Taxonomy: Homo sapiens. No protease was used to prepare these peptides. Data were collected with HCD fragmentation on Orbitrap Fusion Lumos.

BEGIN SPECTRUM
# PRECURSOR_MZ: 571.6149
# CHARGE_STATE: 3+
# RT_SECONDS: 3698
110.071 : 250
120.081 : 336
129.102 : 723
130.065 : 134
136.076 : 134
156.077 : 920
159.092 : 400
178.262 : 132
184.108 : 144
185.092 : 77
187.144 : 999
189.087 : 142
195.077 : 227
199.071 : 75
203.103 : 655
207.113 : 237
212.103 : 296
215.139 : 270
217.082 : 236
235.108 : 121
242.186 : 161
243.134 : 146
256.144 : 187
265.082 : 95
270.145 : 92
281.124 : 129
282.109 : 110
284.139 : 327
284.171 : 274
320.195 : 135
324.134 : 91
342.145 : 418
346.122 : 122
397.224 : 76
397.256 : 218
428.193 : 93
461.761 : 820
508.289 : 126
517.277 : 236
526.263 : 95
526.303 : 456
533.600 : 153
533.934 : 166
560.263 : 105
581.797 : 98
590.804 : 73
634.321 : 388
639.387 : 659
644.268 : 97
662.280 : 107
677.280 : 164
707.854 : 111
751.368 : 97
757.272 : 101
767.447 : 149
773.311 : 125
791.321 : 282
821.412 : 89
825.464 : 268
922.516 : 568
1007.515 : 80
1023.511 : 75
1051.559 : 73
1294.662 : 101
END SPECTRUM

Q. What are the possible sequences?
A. NPSFSEEPWLEIKH
Estimated confidence: 0.99

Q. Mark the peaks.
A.
y1	156.077
y7++	461.761
y5	639.387
y7	922.516
y4	526.303
immonium W	159.092
y10++	634.321
immonium F	120.081
int PW	284.139
b2	212.103
b7	791.321
y2	284.171
int LE-CO	215.139
y6	825.464
immonium H	110.071
int SF-CO	207.113
y8-H2O++	517.277
int SE	217.082
b2-NH3	195.077
y3	397.256
int PW-CO	256.144
y13+++ isotope	533.934
int PSFSEE	677.280
int IK	242.186
y13+++	533.600
int PWLEIK	767.447
int LE	243.134
a2	184.108
int SE-CO	189.087
y5++	320.195
b3-H2O	281.124
y4-H2O	508.289
b7-H2O	773.311
int SEE	346.122
int SF	235.108
y11++	707.854
b3-NH3	282.109
b6	662.280
y9-H2O++	581.797
b6-H2O	644.268
y12++	751.368
int EPWL	526.263
b4-H2O	428.193
int PS	185.092
int PWL	397.224
int SE-H2O	199.071
y9++	590.804
y8	1051.559